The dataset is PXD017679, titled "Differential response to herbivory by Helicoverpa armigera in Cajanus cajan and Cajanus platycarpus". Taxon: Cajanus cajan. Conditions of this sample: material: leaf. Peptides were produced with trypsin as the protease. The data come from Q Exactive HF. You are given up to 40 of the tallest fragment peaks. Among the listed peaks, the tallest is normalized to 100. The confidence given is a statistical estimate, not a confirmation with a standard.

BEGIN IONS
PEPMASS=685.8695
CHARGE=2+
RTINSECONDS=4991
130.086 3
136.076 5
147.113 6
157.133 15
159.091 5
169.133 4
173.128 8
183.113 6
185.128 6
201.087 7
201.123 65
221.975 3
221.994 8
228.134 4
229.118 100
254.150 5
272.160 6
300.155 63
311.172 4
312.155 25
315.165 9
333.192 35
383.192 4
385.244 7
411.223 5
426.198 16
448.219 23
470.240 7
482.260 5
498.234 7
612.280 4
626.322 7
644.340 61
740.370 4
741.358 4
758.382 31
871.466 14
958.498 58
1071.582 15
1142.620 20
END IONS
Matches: {"VEAISINPVDWK": "99%"}
Mods: none; Theoretical neutral mass: 1369.7242 Da; Precursor error: +0.2 ppm; Intensity explained: 90%; Cleavages seen: 9 of 11; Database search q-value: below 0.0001; Protein match: Enoyl reductase (ER) domain-containing protein (KK1_022433, A0A151TP14); Residues: 40-51; Taxon: Cajanus cajan
Fragment annotation: 130.086 y1-17, 147.113 y1, 157.133 AI-28 internal, 159.091 Imm-W, 185.128 AI internal, 201.087 EA internal, 201.123 a2, 228.134 IN internal, 229.118 b2, 272.160 a3, 300.155 b3, 311.172 NPV internal, 312.155 PVD internal, 315.165 SIN internal, 333.192 y2, 385.244 AISI internal, 426.198 NPVD internal, 448.219 y3, 482.260 b5-18, 498.234 PVDW internal, 644.340 y5, 740.370 y6-18, 741.358 y6-17, 758.382 y6, 871.466 y7, 958.498 y8, 1071.582 y9, 1142.620 y10